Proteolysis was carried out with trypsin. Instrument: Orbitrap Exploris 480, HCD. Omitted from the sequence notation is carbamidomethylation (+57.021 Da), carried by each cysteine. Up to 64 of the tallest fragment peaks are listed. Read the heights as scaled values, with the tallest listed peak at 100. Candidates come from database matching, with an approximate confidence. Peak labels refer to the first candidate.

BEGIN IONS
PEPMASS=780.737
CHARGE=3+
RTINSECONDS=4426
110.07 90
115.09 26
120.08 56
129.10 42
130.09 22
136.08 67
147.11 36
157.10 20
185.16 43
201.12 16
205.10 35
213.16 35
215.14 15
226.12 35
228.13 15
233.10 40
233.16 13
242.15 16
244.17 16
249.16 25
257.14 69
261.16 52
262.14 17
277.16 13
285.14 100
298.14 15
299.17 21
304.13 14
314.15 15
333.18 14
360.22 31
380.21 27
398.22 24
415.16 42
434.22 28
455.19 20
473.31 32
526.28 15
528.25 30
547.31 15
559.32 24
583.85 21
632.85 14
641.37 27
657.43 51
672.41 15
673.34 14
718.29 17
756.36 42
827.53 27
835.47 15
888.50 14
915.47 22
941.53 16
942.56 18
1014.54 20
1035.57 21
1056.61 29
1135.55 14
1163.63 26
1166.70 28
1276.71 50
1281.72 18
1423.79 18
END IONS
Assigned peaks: 147.11 (y1), 261.16 (y3), 360.22 (y4), 473.31 (y5), 657.43 (y7), 827.53 (y9), 942.56 (y10), 1056.61 (y11), 1281.72 (y13), 641.37 (y13^2+), 233.10 (b2), 304.13 (b3), 718.29 (b7), 129.10 (y1-18), 130.09 (y1-17), 632.85 (y13-17^2+), 205.10 (a2), 226.12 (APG internal), 242.15 (GIA internal), 415.16 (PGME internal), 455.19 (DPQN internal), 528.25 (PGMEI internal)
Leading candidate: TMAPGMEIIDPQNDGIAILVGGK (confidence 99%)
Modifications: none | Share of listed intensity explained: 36% | Cleavages seen: 12 of 22 | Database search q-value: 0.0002 | Observed mass: 2339.189 Da | Order not shown by the fragments: T1-M2, P4-E7, I8-D10, P11-Q12, G15-I16, A17-I18